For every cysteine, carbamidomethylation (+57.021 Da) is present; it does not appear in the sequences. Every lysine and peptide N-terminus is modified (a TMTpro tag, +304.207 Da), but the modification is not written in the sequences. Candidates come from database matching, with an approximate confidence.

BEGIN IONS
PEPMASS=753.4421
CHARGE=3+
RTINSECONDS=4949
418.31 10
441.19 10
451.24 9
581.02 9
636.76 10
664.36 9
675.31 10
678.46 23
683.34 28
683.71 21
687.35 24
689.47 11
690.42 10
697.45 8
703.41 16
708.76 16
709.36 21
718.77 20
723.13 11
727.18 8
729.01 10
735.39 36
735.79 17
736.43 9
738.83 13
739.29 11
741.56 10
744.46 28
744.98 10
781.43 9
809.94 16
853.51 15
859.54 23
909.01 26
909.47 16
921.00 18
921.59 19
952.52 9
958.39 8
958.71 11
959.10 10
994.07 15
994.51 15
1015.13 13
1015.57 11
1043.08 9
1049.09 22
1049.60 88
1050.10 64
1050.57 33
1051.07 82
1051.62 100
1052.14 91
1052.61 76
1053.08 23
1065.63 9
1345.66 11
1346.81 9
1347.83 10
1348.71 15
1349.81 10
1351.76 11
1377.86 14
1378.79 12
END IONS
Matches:
  IFCRPGTGIVVGGVVVAPR: almost certain
Mods: only the fixed ones | Elemental formula: C96[13C]7H173N27[15N]2O25S | Calculated mass: 2257.3054 Da | Matched intensity: 17% | Bond coverage: 12 of 18 | Precursor neutral mass: 2257.304 Da | Residues the ladder does not order: F2-R4, P5-G8, V11-G12
Assignments: 418.31 = b1, 689.47 = y15^2, 697.45 = y7, 703.41 = b10^2, 781.43 = b12^2, 809.94 = b13^2, 853.51 = y9, 859.54 = b14^2, 909.01 = b15^2, 921.00 = y18^2, 952.52 = y10, 958.71 = b16^2, 994.07 = b17^2, 1043.08 = b18^2, 1065.63 = y11, 1377.86 = y15, 1378.79 = y15 13C

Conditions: The analysed material came from Streptomyces formicae. Conditions of this sample: material: whole-cell biomass; medium: SFM agar; time: 5 days growth. The protease used was trypsin. Instrument and fragmentation method: Orbitrap Eclipse, CID. Fragments were measured at unit resolution, so match them within 0.5 m/z.